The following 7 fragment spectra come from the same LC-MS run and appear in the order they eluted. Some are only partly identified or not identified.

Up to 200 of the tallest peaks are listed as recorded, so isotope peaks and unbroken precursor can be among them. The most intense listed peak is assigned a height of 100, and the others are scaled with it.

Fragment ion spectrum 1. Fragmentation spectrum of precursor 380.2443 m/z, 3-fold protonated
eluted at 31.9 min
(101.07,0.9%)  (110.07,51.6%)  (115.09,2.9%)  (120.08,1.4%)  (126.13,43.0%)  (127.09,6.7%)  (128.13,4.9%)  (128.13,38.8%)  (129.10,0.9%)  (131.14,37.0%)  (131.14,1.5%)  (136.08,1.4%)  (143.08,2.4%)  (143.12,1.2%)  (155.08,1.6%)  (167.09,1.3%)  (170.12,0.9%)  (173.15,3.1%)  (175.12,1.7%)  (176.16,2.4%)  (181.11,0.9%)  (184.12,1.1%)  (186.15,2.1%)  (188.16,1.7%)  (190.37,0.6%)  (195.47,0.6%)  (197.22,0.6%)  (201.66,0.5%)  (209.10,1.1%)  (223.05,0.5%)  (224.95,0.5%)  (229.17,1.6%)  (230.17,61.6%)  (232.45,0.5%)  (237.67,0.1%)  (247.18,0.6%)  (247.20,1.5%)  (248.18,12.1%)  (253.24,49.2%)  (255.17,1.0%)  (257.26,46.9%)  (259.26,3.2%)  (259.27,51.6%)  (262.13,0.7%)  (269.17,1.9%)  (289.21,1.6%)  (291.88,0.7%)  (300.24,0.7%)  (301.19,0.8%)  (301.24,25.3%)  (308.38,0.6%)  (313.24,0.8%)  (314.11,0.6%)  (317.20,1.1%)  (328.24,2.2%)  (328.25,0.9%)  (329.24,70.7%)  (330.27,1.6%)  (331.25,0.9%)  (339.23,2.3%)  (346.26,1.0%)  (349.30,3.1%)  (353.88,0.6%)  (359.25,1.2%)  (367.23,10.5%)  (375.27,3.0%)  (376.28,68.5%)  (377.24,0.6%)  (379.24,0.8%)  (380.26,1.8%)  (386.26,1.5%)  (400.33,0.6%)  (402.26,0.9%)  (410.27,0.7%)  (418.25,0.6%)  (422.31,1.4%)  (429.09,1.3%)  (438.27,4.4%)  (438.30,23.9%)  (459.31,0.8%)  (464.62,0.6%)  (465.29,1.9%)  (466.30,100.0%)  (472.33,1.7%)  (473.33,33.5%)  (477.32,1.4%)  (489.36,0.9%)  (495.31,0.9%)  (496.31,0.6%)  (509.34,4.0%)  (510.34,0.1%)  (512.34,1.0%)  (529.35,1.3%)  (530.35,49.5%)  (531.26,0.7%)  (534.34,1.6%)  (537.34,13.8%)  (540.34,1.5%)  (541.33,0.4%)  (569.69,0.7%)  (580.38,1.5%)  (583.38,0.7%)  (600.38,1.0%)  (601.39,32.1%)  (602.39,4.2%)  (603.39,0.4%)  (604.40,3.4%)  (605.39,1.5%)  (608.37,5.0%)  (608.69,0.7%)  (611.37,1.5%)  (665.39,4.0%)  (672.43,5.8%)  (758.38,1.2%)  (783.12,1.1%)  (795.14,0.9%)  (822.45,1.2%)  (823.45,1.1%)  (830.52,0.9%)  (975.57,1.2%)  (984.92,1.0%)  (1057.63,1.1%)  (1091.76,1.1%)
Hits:
#1 [TMT6plex]-VHAAGPK[TMT6plex] isolated at M+1 (prob. 99%)
Backbone bonds with an ion: 6 of 6
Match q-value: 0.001
Order not fixed by the main ion series: none
Interpreted peaks: 376.28: y1, 473.33: y2, 530.35: y3, 601.39: y4, 672.43: y5, 329.24: b1, 466.30: b2, 537.34: b3, 269.17: b3^2+, 608.37: b4, 665.39: b5, 359.25: y1-NH3, 512.34: y3-H2O, 583.38: y4-H2O, 301.24: a1, 438.30: a2, 509.34: a3, 580.38: a4, 115.09: internal AA-CO, 127.09: internal GP-CO, 143.08: internal AA, 155.08: internal GP, 181.11: internal HA-CO, 209.10: internal HA, 110.07: immonium H, 230.17: cleaved tag, 126.13: reporter ion, 128.13: reporter ion, 128.13: reporter ion, 131.14: reporter ion, 131.14: reporter ion, 510.34: a3 13C, 602.39: y4 13C, 603.39: y4 13C2

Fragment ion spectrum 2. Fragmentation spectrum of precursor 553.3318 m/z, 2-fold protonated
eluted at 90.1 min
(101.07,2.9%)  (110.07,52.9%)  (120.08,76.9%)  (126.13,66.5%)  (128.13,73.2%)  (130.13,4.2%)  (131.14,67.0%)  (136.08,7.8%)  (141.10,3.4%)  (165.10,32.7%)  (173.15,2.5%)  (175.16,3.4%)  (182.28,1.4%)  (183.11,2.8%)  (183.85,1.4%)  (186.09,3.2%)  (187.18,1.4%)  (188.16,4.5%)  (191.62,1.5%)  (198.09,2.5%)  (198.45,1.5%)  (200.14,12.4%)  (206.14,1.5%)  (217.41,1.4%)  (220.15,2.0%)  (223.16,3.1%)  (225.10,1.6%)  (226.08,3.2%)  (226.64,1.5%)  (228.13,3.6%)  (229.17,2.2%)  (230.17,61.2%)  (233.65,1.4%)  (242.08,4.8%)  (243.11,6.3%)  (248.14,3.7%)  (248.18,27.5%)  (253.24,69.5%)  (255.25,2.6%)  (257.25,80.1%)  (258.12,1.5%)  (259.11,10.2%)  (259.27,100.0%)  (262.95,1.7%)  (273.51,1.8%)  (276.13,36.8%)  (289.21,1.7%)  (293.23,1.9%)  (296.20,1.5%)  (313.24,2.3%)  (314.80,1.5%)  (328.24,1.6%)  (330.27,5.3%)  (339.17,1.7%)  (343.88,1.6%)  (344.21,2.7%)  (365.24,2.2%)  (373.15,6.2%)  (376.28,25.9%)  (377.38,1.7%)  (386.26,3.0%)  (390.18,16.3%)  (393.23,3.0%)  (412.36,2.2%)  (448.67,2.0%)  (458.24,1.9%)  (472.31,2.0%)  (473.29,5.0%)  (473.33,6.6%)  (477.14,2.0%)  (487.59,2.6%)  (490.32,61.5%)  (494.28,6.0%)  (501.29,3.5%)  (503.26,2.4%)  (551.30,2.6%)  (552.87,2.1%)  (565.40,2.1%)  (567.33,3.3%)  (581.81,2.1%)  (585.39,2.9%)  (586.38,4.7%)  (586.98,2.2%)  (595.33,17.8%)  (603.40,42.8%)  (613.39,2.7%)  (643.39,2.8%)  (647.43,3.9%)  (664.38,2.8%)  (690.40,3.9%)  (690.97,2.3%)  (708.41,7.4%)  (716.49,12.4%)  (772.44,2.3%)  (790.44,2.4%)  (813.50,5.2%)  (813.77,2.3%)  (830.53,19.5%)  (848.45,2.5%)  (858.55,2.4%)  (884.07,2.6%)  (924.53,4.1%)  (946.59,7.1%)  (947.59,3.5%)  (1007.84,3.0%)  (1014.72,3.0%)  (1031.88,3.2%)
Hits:
#1 FQNLINK[TMT6plex] (prob. 98%)
Backbone bonds with an ion: 5 of 6
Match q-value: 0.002
Order not fixed by the main ion series: F1-Q2
Interpreted peaks: 376.28: y1, 490.32: y2, 603.40: y3, 716.49: y4, 830.53: y5, 276.13: b2, 390.18: b3, 503.26: b4, 472.31: y2-H2O, 473.29: y2-NH3, 585.39: y3-H2O, 586.38: y3-NH3, 813.50: y5-NH3, 258.12: b2-H2O, 259.11: b2-NH3, 373.15: b3-NH3, 248.14: a2, 101.07: immonium Q, 120.08: immonium F, 230.17: cleaved tag, 126.13: reporter ion, 128.13: reporter ion, 130.13: reporter ion, 131.14: reporter ion

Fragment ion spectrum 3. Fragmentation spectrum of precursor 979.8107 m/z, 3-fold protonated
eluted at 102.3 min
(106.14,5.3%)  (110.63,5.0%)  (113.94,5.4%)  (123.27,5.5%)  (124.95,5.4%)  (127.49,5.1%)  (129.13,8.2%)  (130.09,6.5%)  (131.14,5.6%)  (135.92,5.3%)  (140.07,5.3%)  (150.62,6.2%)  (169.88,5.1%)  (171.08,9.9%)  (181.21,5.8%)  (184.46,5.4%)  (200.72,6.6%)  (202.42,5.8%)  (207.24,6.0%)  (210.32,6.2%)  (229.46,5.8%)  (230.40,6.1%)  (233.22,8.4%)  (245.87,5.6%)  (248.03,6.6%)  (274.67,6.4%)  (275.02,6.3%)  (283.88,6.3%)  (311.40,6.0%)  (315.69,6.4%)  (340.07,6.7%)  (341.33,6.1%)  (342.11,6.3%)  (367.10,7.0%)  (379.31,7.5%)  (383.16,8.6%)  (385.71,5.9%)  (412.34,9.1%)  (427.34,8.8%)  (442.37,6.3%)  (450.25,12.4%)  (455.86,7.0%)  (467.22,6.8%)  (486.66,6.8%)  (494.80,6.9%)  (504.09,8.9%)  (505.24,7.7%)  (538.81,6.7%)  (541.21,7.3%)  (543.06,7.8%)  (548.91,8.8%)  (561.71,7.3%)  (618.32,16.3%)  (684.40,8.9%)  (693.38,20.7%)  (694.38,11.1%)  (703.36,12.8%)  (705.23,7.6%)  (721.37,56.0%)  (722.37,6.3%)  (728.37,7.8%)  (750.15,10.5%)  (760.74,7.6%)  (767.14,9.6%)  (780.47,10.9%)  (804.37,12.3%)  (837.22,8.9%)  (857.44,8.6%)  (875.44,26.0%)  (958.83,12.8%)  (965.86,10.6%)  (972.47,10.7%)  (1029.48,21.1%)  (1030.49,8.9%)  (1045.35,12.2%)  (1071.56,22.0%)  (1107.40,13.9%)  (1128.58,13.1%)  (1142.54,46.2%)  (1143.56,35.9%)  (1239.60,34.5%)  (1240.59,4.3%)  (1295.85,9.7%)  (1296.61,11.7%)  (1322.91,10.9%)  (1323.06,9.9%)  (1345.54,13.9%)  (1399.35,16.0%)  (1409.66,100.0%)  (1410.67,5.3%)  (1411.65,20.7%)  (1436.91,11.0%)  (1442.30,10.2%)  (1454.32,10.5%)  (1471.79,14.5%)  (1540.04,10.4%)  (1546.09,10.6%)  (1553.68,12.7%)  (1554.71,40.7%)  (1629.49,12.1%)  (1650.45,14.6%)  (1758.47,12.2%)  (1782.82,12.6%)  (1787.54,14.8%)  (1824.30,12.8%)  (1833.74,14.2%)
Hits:
#1 [TMT6plex]-GYP[Oxidation]GTPGPVGQQGSP[Oxidation]GPP[Oxidation]GPAGEIGSEGR (prob. 70%)
Interpreted peaks: 505.24: y5, 618.32: y6, 804.37: y8, 972.47: y10, 1029.48: y11, 1142.54: y12, 1239.60: y13, 1296.61: y14, 1409.66: y15, 450.25: b2, 721.37: b5, 875.44: b7, 1071.56: b9, 1128.58: b10, 703.36: b5-H2O, 857.44: b7-H2O, 693.38: a5, 129.13: reporter ion, 131.14: reporter ion, 694.38: a5 13C, 722.37: b5 13C, 1030.49: y11 13C, 1240.59: y13 13C, 1410.67: y15 13C

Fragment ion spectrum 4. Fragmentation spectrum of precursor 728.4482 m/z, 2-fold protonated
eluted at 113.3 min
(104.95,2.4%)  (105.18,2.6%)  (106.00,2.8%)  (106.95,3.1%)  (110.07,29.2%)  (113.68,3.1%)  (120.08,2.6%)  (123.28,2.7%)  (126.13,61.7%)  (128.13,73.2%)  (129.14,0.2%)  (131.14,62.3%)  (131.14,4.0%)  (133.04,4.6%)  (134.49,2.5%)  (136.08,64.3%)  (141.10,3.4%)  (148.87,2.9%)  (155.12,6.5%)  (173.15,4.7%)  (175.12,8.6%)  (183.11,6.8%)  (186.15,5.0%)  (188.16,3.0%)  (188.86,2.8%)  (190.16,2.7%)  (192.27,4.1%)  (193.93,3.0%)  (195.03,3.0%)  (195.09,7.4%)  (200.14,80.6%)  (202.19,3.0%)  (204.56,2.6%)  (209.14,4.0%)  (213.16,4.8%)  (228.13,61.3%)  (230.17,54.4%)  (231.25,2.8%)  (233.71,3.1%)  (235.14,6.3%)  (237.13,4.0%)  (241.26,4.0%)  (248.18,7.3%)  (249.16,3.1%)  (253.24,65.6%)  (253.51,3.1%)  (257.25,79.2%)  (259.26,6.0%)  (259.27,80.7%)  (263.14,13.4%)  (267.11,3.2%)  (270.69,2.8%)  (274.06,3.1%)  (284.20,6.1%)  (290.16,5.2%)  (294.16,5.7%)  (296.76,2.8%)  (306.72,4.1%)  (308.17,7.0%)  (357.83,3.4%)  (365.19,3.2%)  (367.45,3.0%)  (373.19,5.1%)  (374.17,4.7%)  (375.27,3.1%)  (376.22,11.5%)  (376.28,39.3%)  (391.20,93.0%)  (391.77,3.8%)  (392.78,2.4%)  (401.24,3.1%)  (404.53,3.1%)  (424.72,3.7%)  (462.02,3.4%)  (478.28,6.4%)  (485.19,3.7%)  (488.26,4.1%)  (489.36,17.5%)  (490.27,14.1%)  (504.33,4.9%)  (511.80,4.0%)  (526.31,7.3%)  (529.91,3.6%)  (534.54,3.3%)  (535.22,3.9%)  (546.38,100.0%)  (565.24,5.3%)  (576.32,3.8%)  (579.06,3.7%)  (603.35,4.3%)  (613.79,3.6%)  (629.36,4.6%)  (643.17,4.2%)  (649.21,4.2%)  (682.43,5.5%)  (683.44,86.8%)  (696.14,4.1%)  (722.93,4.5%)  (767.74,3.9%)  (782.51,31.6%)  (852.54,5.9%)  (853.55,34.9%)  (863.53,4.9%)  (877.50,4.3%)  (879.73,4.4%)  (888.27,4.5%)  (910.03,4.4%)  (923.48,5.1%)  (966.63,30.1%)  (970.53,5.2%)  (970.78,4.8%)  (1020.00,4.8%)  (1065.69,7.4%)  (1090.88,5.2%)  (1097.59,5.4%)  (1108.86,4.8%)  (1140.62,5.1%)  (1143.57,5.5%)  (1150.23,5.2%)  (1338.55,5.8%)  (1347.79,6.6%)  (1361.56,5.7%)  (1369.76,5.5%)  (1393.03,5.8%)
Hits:
#1 NLYVIAVHGIK[TMT6plex] (prob. 99%)
Backbone bonds with an ion: 9 of 10
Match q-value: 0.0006
Order not fixed by the main ion series: N1-L2
Interpreted peaks: 376.28: y1, 489.36: y2, 546.38: y3, 683.44: y4, 782.51: y5, 853.55: y6, 966.63: y7, 1065.69: y8, 228.13: b2, 391.20: b3, 490.27: b4, 603.35: b5, 373.19: b3-H2O, 374.17: b3-NH3, 200.14: a2, 195.09: internal HG, 209.14: internal VH-CO, 213.16: internal VI, 235.14: internal YV-CO, 237.13: internal VH, 263.14: internal YV, 284.20: internal VIA, 294.16: internal VHG, 308.17: internal AVH, 365.19: internal AVHG, 376.22: internal LYV, 110.07: immonium H, 136.08: immonium Y, 230.17: cleaved tag, 126.13: reporter ion, 128.13: reporter ion, 129.14: reporter ion, 131.14: reporter ion, 131.14: reporter ion

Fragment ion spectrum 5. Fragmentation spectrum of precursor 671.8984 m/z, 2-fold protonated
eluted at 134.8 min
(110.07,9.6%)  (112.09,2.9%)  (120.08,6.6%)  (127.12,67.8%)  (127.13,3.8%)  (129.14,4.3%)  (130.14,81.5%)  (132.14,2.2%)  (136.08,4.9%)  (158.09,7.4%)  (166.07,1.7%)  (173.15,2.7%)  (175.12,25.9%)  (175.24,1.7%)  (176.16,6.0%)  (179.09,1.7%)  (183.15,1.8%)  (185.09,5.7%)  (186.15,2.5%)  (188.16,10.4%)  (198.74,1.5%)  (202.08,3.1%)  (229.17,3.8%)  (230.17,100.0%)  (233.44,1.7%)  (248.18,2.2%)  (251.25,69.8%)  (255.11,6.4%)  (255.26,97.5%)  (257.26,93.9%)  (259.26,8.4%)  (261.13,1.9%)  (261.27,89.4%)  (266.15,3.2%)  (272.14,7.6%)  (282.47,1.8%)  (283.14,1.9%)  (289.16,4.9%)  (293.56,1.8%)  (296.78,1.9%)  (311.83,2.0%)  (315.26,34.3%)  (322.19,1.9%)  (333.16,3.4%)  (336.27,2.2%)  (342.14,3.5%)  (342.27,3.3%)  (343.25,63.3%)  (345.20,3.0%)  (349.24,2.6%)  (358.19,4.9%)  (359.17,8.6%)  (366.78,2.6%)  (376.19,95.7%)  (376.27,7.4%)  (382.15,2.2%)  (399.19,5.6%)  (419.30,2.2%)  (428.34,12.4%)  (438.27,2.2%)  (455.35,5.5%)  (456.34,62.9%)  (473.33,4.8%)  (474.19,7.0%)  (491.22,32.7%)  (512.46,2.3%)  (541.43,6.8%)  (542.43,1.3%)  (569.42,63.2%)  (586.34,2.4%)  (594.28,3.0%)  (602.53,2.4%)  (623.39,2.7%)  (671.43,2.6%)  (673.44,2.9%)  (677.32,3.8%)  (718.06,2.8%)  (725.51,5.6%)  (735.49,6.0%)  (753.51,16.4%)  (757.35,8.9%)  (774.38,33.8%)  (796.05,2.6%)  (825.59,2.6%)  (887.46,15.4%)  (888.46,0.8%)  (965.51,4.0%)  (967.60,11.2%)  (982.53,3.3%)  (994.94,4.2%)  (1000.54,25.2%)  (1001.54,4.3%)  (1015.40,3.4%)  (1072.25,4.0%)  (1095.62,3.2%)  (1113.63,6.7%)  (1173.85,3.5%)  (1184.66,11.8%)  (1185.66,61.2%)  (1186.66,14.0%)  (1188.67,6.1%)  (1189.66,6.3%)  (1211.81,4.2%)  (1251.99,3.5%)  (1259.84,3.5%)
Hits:
#1 [TMT6plex]-LILPSVN[Deamidated]SNR (prob. 99%)
Backbone bonds with an ion: 9 of 9
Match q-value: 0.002
Order not fixed by the main ion series: none
Interpreted peaks: 175.12: y1, 289.16: y2, 376.19: y3, 491.22: y4, 677.32: y6, 774.38: y7, 887.46: y8, 1000.54: y9, 343.25: b1, 456.34: b2, 569.42: b3, 753.51: b5, 967.60: b7, 158.09: y1-NH3, 272.14: y2-NH3, 358.19: y3-H2O, 359.17: y3-NH3, 474.19: y4-NH3, 757.35: y7-NH3, 982.53: y9-H2O, 735.49: b5-H2O, 315.26: a1, 428.34: a2, 541.43: a3, 725.51: a5, 185.09: internal PS, 202.08: internal SN, 399.19: internal PSVN[Deamidated], 112.09: immonium R-NH3, 230.17: cleaved tag, 127.12: reporter ion, 127.13: reporter ion, 129.14: reporter ion, 130.14: reporter ion, 542.43: a3 13C, 888.46: y8 13C, 1001.54: y9 13C

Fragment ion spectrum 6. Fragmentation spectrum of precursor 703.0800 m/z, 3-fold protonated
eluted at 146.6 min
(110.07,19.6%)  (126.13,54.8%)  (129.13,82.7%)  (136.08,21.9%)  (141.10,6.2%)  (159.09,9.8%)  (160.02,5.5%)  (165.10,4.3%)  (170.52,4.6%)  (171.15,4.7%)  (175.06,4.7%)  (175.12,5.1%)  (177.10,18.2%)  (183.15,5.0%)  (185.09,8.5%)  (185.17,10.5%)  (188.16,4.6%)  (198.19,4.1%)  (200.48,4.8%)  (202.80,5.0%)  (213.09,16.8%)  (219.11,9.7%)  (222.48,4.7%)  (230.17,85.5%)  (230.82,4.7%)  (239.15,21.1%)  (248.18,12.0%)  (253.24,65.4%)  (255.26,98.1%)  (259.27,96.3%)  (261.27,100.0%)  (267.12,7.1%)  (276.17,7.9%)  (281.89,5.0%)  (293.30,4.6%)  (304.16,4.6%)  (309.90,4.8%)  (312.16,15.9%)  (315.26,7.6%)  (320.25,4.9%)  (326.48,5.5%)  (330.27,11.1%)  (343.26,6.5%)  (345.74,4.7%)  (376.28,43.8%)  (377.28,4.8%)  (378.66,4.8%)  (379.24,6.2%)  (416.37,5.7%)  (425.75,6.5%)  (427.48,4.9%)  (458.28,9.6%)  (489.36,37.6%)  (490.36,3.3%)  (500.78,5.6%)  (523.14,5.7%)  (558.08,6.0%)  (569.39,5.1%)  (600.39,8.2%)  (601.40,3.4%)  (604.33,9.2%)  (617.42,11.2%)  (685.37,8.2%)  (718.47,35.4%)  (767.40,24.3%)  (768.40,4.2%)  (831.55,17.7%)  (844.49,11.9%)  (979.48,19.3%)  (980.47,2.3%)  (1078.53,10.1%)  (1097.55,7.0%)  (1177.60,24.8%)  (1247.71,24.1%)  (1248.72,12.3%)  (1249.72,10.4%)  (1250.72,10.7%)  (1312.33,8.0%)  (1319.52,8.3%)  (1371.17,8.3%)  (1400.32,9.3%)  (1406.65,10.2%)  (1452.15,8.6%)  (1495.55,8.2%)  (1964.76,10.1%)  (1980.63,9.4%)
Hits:
#1 YMDK[TMT6plex]PDVVVLTQLK[TMT6plex] (prob. 99%)
Backbone bonds with an ion: 9 of 13
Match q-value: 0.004
Order not fixed by the main ion series: Y1-K4, P5-D6
Interpreted peaks: 376.28: y1, 489.36: y2, 617.42: y3, 718.47: y4, 831.55: y5, 767.40: b4, 979.48: b6, 1078.53: b7, 1177.60: b8, 600.39: y3-NH3, 267.12: a2, 312.16: internal PDV, 604.33: internal MDK[TMT6plex], 685.37: internal DK[TMT6plex]PD, 136.08: immonium Y, 230.17: cleaved tag, 126.13: reporter ion, 129.13: reporter ion, 377.28: y1 13C, 490.36: y2 13C, 601.40: y3-NH3 13C, 768.40: b4 13C, 980.47: b6 13C

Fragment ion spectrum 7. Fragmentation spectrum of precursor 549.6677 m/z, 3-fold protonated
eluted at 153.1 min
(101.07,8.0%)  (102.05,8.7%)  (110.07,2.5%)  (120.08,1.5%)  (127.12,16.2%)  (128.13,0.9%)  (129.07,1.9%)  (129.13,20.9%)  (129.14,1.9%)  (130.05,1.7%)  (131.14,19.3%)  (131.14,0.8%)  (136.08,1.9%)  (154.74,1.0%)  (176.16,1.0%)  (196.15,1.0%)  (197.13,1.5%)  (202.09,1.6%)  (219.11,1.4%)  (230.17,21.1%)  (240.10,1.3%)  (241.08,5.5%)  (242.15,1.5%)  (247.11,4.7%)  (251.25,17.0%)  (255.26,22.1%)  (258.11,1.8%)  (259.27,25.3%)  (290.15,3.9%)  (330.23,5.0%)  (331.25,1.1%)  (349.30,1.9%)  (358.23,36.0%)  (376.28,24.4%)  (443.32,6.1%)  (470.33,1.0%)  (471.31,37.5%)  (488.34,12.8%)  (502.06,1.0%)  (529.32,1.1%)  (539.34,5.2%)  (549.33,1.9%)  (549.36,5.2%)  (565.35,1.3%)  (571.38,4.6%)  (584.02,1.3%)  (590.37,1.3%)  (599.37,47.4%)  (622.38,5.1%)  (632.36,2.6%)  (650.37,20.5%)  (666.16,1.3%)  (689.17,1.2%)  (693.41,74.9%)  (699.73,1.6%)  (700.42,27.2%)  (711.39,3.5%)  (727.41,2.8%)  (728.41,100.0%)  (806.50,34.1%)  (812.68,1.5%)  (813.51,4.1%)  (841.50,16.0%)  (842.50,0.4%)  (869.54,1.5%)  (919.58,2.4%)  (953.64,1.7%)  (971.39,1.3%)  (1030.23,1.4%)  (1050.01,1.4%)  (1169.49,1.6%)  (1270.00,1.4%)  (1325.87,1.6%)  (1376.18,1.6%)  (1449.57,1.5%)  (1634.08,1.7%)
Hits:
#1 [TMT6plex]-QIQEIIAT[Dehydrated]YK[TMT6plex] (prob. 90%)
Backbone bonds with an ion: 9 of 9
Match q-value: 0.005
Order not fixed by the main ion series: none
Interpreted peaks: 376.28: y1, 539.34: y2, 622.38: y3, 693.41: y4, 806.50: y5, 919.58: y6, 358.23: b1, 471.31: b2, 599.37: b3, 728.41: b4, 841.50: b5, 711.39: b4-NH3, 330.23: a1, 443.32: a2, 571.38: a3, 700.42: a4, 813.51: a5, 219.11: internal T[Dehydrated]Y-CO, 240.10: internal QE-H2O, 242.15: internal IQ, 247.11: internal T[Dehydrated]Y, 258.11: internal QE, 101.07: immonium Q, 102.05: immonium E, 136.08: immonium Y, 230.17: cleaved tag, 127.12: reporter ion, 128.13: reporter ion, 129.13: reporter ion, 129.14: reporter ion, 131.14: reporter ion, 131.14: reporter ion, 842.50: b5 13C

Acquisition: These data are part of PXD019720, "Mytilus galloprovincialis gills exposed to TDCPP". Sampled organism(s): Mytilus galloprovincialis. Sample details: run type: fraction series; material: gills; mixed conditions: control, solvent control (acetone) and TDCPP 10 µg/L at 7 and 28 days; extract: high pH reversed-phase peptide fraction; fraction: fraction 6. Cleavage enzyme: trypsin. Measured on LTQ Orbitrap Elite.